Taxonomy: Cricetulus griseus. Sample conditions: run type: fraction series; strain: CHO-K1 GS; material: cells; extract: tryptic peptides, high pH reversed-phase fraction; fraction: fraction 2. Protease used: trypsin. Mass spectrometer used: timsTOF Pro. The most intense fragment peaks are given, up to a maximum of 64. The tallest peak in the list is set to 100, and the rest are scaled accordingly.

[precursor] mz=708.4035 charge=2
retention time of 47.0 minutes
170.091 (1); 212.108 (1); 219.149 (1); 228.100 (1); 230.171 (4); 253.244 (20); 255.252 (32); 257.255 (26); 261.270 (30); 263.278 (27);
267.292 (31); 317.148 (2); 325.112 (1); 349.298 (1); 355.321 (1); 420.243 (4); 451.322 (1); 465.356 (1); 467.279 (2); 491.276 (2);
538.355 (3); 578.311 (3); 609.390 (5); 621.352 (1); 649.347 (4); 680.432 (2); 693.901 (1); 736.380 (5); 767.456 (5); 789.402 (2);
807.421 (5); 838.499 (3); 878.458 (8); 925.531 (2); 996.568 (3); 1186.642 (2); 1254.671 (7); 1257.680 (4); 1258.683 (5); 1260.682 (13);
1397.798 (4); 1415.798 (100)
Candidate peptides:
  (+304.21)-DASASAASK(+304.21) (90%)
Modified residues: a TMTpro tag on the N-terminus and a TMTpro tag on K9; Molecular formula: C47[13C]14H104N12[15N]4O21; Calculated mass: 1414.7913 Da; Precursor mass error: +0.8 ppm; Matched intensity: 42%; Bond coverage: 8 of 8; Order not fixed by the main ion series: none
Fragment annotation: 420.243 -> b_1, 451.322 -> y_1, 491.276 -> b_2, 538.355 -> y_2, 578.311 -> b_3, 609.390 -> y_3, 621.352 -> a_4, 649.347 -> b_4, 680.432 -> y_4, 736.380 -> b_5, 767.456 -> y_5, 789.402 -> b_6-H2O, 807.421 -> b_6, 838.499 -> y_6, 878.458 -> b_7, 925.531 -> y_7, 996.568 -> y_8, 1415.798 -> precursor